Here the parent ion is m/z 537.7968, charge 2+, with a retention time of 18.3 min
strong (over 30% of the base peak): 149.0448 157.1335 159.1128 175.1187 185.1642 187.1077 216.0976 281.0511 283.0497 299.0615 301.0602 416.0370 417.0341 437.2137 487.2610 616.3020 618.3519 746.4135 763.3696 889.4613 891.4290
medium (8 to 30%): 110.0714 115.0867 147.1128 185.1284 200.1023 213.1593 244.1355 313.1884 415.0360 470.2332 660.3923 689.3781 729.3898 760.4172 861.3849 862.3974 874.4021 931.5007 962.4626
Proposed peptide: SGAIQTITQR
Assignment confidence: probable
Modifications: none | Chemical formula: C44H79N15O16 | Theoretical neutral mass: 1073.5829 Da | Mass error: -3.6 ppm | Share of listed intensity explained: 15% | From protein: Small ribosomal subunit protein uS5m (MRPS5, Q2KID9) | Precursor neutral mass: 1073.579 Da | Residues the ladder does not order: S1-A3, T6-Q9
Marked peaks:
| m/z | ion |
|---|---|
| 175.1187 | y1+ |
| 216.0976 | b3+ |
| 618.3519 | y5+ |
| 729.3898 | y6-NH3+ |
| 746.4135 | y6+ |

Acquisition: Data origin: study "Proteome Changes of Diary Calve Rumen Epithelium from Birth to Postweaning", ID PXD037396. The sample derives from Bos taurus. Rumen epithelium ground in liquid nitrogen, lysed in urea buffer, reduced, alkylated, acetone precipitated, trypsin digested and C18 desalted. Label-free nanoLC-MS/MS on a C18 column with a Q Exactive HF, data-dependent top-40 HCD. Sample details: strain: Holstein; material: rumen epithelium. Cleaved with trypsin. Spectra from Q Exactive HF, fragmentation method HCD.